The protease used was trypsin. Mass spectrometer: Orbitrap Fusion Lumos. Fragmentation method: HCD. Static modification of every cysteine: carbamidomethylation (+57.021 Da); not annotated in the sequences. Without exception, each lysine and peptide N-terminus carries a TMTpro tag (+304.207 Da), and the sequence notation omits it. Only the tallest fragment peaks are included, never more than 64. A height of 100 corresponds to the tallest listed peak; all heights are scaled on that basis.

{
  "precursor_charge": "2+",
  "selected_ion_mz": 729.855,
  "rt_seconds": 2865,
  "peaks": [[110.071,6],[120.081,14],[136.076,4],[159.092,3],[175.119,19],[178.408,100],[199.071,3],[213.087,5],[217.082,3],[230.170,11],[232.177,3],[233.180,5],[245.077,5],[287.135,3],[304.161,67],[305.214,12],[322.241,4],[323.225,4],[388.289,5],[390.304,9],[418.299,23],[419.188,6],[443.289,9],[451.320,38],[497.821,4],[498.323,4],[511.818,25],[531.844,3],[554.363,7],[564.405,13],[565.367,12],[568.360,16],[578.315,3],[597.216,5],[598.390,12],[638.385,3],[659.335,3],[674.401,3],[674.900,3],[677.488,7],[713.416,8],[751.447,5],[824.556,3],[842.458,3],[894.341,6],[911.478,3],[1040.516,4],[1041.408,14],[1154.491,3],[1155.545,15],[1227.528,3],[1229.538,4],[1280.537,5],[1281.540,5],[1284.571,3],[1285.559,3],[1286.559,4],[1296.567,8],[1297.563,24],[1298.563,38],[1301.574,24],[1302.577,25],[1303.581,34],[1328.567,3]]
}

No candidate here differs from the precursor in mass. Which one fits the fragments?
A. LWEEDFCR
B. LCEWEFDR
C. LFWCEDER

Choice C (LFWCEDER). The matched b and y ions number 4 for A, 4 for B and 11 for C.

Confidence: 0.99
Peaks accounted for:
mz,ion
120.081,imm F
159.092,imm W
175.119,y1
287.135,y2-NH3
304.161,y2
305.214,whole tag
390.304,a1
418.299,b1
419.188,y3
565.367,b2
751.447,b3
894.341,y6
911.478,b4
1040.516,b5
1041.408,y7
1155.545,b6